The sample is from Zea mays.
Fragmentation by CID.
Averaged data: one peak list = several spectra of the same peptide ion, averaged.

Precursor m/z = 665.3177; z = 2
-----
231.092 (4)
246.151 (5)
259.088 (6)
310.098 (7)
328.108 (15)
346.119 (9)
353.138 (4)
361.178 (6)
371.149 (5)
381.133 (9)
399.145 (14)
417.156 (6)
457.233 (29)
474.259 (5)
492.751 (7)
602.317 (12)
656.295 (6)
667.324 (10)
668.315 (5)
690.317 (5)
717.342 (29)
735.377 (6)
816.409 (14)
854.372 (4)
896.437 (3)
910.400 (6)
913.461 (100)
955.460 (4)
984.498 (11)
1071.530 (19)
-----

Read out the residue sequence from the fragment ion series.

The precursor ion (m/z 665.3177, charge 2+) has a neutral mass of 1328.621 Da.

The y ions, taken from the C-terminus, build up from water plus a proton (19.018):
y2 246.151: +227.133 = a gap that could be A + R, or L/I + N, or Q + V
y3 361.178: +115.027 = D
y4 474.259: +113.081 = L/I
y5 602.317: +128.058 = Q
y6 717.342: +115.025 = D
y7 816.409: +99.067 = V
y8 913.461: +97.052 = P
y9 984.498: +71.037 = A
y10 1071.530: +87.032 = S
What remains between the final y ion and the whole peptide (MH+)? 258.10 = possibly E + E

We read the b series from the N-terminus, starting from a proton (1.007):
b2 259.088: +258.081 = possibly E + E
b3 346.119: +87.031 = S
b4 417.156: +71.037 = A

From these steps alone: {258.081}SAPVDQLD{227.133}. Each L may be isoleucine.

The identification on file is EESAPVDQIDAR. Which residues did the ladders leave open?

258.081: EE, 258.085 by calculation
227.133: AR, 227.138 by calculation
Calculated mass 1328.621 Da; observed 1328.621 Da.

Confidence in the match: firm
Fragment ions:
m/z 246.151: y2
m/z 361.178: y3
m/z 474.259: y4
m/z 602.317: y5
m/z 717.342: y6
m/z 816.409: y7
m/z 913.461: y8
m/z 457.233: y8++
m/z 984.498: y9
m/z 492.751: y9++
m/z 1071.530: y10
m/z 259.088: b2
m/z 346.119: b3
m/z 417.156: b4
m/z 896.437: y8-NH3
m/z 328.108: b3-H2O
m/z 399.145: b4-H2O
m/z 231.092: a2
m/z 668.315: int(PVDQID)